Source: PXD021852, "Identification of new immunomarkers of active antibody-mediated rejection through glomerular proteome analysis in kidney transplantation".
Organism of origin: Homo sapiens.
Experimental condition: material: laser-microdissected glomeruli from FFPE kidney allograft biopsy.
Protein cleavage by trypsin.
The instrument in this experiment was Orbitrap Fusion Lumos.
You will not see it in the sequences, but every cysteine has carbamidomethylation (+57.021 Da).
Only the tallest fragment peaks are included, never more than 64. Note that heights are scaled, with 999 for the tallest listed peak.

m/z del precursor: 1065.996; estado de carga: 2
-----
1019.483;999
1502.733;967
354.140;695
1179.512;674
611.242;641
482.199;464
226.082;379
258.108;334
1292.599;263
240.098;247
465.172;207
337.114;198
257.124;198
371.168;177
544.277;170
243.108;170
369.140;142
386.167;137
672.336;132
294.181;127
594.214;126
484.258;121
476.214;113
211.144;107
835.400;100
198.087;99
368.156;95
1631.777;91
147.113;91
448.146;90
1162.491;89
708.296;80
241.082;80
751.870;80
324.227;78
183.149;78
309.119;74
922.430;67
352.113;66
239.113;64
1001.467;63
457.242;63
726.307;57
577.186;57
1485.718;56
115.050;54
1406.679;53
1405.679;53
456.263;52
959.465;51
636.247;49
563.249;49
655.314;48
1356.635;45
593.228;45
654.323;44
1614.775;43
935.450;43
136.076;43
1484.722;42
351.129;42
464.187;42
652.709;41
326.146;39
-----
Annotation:
147.113: y1 +K
294.181: y2 +F
457.242: y3 +Y
544.277: y4 +S
672.336: y5 +Q
835.400: y6 +Y
922.430: y7 +S
1019.483: y8 +P
1179.512: y9 +C
1292.599: y10 +L
1405.679: y11 +L
1502.733: y12 +P
751.870: y12++
1631.777: y13 +E
726.307: b6
654.323: y5-H2O
655.314: y5-NH3
1001.467: y8-H2O
1162.491: y9-NH3
1484.722: y12-H2O
1485.718: y12-NH3
226.082: b2-H2O
354.140: b3-H2O
482.199: b4-H2O
611.242: b5-H2O
708.296: b6-H2O
935.450: b8-NH3
183.149: int. PL-CO
211.144: int. PL
240.098: int. QE-H2O
257.124: int. QQ
258.108: int. QE
324.227: int. PLL
368.156: int. QQE-H2O
386.167: int. QQE
476.214: int. PSYQ
484.258: int. PLLC
563.249: int. PSYQS
136.076: imm(Y)
1406.679: y11 M+1
Top hit: [Formyl]-SQQQEPLLCPSYQSYFK
Estimated confidence: toss-up
Close rivals: S[Formyl]QQQEPLLCPSYQSYFK [long shot]
The doubt is over which residue is modified.
Precursor neutral mass: 2129.977 Da